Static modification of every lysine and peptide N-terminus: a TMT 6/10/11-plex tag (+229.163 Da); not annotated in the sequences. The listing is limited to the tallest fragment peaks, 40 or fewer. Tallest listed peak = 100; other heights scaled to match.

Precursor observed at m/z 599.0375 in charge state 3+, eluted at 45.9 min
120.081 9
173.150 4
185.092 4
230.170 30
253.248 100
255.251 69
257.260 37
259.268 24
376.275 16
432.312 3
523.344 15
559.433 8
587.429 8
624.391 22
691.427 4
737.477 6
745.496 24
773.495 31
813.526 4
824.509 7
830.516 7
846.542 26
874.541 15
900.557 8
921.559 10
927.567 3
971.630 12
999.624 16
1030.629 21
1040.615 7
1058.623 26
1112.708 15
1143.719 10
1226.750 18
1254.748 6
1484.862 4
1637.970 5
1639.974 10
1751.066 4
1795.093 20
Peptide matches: {"KGETPSITFK": "99%"}
Modifications: only the fixed ones; Molecular formula: C74[13C]12H142N15[15N]3O22; Calculated mass: 1794.0860 Da; Precursor error: +2.6 ppm; Backbone bonds with an ion: 8 of 9; From protein: Aldose 1-epimerase (KIW84_010805, A0A9D4YN18); Location: 115-124; Taxon: Pisum sativum; Observed mass: 1794.091 Da; Order not fixed by the main ion series: G2-E3
Ion assignments: 120.081 is F immonium | 230.170 is cleaved tag | 376.275 is y1 | 523.344 is y2 | 559.433 is a1 | 587.429 is b1 | 624.391 is y3 | 737.477 is y4 | 745.496 is a3 | 773.495 is b3 | 824.509 is y5 | 846.542 is a4 | 874.541 is b4 | 921.559 is y6 | 1030.629 is a6 | 1040.615 is b6-H2O | 1058.623 is b6 | 1254.748 is b8-H2O | 1795.093 is p

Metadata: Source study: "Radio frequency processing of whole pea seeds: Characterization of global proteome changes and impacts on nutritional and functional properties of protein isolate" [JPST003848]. The biological material was derived from Lathyrus oleraceus subsp. oleraceus. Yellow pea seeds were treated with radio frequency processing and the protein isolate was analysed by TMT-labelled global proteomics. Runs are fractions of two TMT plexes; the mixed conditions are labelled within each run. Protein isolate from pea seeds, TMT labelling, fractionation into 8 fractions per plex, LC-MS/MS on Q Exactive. Conditions of this sample: material: seed protein isolate. Protein cleavage by trypsin. Note that the instrument was Q Exactive.